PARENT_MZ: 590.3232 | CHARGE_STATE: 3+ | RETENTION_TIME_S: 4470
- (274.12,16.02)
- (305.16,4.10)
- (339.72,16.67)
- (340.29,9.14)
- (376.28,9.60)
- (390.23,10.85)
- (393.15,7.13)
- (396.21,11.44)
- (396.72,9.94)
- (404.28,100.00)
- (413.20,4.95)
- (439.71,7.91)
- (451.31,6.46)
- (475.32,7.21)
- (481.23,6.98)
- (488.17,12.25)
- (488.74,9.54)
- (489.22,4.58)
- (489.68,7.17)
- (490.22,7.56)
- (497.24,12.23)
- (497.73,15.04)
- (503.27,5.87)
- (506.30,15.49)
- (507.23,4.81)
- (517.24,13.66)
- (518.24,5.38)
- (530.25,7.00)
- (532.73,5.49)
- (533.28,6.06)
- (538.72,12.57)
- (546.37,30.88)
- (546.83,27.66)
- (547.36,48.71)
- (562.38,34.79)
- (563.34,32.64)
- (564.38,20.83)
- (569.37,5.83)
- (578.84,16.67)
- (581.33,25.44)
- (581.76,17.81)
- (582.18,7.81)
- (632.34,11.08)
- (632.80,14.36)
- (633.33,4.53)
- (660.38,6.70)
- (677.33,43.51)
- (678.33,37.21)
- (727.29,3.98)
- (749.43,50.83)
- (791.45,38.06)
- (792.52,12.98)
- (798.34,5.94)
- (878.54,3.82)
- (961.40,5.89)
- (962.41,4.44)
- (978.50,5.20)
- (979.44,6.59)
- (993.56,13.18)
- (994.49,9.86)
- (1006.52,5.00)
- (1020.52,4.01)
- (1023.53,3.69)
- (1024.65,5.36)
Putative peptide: (+304.21)-YLPISDVNGPAYR 0.99
Elemental formula: C75[13C]7H126N18[15N]2O23
Monoisotopic mass: 1767.9480 Da
Backbone bonds with an ion: 8 of 12
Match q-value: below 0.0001
From protein: Beta-lactamase class C penicillin binding protein (KY5_7014c, A0A291QKD1)
Residues: 254-266
Observed mass: 1767.948 Da
What each peak is: 396.21 is b(4)++; 488.17 is y(4)-H2O or b(6)-H2O++; 497.73 is b(6)++; 506.30 is y(4); 507.23 is y(4) 13C; 546.37 is y(10)++; 563.34 is y(5); 581.33 is b(2); 632.80 is b(9)++; 677.33 is y(6); 791.45 is b(4); 792.52 is b(4) 13C; 878.54 is b(5); 961.40 is y(9)-NH3; 962.41 is y(9)-NH3 13C; 978.50 is y(9); 993.56 is b(6); 994.49 is b(6) 13C

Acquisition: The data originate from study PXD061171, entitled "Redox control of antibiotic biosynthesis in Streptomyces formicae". This sample is of Streptomyces formicae origin. Enzymatic digestion was performed using trypsin. Fragmentation: CID; instrument: Orbitrap Eclipse. The fragment scans are low resolution (about ±0.5 m/z).